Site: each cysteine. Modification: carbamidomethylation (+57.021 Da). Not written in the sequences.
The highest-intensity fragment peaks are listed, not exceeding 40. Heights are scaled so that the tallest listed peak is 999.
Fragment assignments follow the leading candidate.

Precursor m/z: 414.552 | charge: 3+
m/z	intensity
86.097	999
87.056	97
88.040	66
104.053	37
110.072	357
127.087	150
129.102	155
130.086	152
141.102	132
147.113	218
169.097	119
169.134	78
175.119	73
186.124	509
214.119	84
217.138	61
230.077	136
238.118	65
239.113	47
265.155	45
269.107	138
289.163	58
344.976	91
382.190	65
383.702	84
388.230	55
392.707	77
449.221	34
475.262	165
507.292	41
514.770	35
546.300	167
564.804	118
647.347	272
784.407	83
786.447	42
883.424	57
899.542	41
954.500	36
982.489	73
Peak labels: 175.119 [y1] | 289.163 [y2] | 388.230 [y3] | 475.262 [y4] | 546.300 [y5] | 647.347 [y6] | 784.407 [y7] | 392.707 [y7^2+] | 514.770 [y9^2+] | 214.119 [b2] | 383.702 [y7-H2O^2+] | 449.221 [y8-H2O^2+] | 87.056 [a1] | 186.124 [a2] | 239.113 [int. HT] | 269.107 [int. MH] | 382.190 [int. LMH] | 86.097 [Imm-L/I] | 104.053 [Imm-M] | 110.072 [Imm-H]
Best candidate: NVLMHTASVNR (confidence 0.99)
Modifications: none
Formula: C51H88N18O16S
Calculated mass: 1240.6346 Da
Explained intensity: 65%
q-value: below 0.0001
Organism: Leishmania tarentolae
Order not fixed by the main ion series: N1-V2, L3-M4

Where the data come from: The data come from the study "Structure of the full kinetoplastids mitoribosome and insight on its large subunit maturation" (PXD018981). Species listed for the study: Leishmania tarentolae and Trypanosoma cruzi cruzi. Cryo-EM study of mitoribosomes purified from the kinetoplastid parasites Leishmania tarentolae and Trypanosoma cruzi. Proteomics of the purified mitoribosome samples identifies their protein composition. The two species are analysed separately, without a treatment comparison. Proteins were proteolysed with trypsin. These spectra were measured on Q Exactive.